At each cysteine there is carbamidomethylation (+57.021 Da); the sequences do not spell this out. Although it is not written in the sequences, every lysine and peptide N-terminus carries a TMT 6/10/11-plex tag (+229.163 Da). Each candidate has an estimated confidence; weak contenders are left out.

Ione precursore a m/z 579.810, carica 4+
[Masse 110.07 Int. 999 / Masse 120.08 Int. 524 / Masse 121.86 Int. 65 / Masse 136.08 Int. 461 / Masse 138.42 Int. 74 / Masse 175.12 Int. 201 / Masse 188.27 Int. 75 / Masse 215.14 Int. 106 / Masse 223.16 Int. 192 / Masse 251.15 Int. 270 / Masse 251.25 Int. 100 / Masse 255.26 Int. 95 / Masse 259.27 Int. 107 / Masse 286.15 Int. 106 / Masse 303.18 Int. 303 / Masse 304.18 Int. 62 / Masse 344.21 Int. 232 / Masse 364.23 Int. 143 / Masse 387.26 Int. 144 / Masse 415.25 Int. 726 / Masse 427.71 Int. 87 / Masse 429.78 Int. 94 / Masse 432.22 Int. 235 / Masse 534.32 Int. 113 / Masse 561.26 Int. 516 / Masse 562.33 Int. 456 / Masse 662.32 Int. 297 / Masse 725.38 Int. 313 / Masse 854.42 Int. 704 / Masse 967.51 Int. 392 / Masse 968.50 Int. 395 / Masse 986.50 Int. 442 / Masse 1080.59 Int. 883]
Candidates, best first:
  NAFYEILHLPNLTEEQR [very strong, 99%]
Modifications: only the fixed ones | Chemical formula: C102[13C]4H163N26[15N]O31 | Precursor neutral mass: 2315.211 Da | Termini: one end was not made by the enzyme | Stretches of unproven order: H8-L9, P10-L12
Peak assignments: [(110.07, "immonium H"), (120.08, "immonium F"), (136.08, "immonium Y"), (175.12, "y1"), (215.14, "int. LT"), (223.16, "int. LH-CO"), (251.15, "int. LH"), (286.15, "y2-NH3"), (303.18, "y2"), (344.21, "b1"), (364.23, "int. ILH"), (387.26, "a2"), (415.25, "b2"), (432.22, "y3"), (534.32, "a3"), (561.26, "y4"), (562.33, "b3"), (662.32, "y5"), (725.38, "b4"), (854.42, "b5"), (967.51, "b6"), (986.50, "y8"), (1080.59, "b7")]

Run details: Organism: Mus musculus. Recorded for this sample: material: small intestinal organoids. Cleaved with trypsin. Instrument of acquisition: Orbitrap Exploris 480.